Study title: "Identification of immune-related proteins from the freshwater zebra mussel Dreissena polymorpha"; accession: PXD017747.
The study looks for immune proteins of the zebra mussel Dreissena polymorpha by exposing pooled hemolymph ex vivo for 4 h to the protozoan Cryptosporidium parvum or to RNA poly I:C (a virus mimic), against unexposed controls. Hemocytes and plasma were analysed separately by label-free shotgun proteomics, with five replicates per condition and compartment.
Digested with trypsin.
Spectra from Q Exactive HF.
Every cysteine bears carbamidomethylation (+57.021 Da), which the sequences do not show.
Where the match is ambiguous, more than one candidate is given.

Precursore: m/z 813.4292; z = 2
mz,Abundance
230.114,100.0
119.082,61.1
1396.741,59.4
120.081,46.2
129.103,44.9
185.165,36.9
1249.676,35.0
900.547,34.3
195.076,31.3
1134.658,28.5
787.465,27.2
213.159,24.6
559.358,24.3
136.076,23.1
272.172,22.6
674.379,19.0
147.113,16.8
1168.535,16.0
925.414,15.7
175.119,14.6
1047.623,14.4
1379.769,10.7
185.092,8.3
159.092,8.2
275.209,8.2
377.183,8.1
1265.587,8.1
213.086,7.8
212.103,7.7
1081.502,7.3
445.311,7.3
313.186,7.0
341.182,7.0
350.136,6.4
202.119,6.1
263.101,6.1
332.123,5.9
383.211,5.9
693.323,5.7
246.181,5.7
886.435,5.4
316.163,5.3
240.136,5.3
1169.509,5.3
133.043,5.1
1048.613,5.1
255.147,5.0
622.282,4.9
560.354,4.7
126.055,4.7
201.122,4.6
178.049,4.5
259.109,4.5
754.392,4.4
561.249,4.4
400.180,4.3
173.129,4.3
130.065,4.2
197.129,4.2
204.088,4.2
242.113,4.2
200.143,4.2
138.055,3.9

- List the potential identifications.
  1. TQFDSFLLDNGLKK - 99%

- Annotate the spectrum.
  {"120.081": "immonium F", "129.103": "y1-H2O", "147.113": "y1", "202.119": "a2", "212.103": "b2-H2O", "213.086": "b2-NH3", "230.114": "b2", "263.101": "int. FD", "275.209": "y2", "332.123": "int. FDS-H2O", "350.136": "int. FDS", "377.183": "b3", "400.180": "int. LDNG", "445.311": "y4", "559.358": "y5", "674.379": "y6", "754.392": "y13-NH3^2", "787.465": "y7", "900.547": "y8", "1047.623": "y9", "1134.658": "y10", "1249.676": "y11", "1396.741": "y12"}
Looks chimeric with: VIFPSGVTMATCDVK [z=2] - b2 213.159, y2 246.181, y5 622.282, y6 693.323, y8 925.414, y10 1081.502, y11 1168.535, y12 1265.587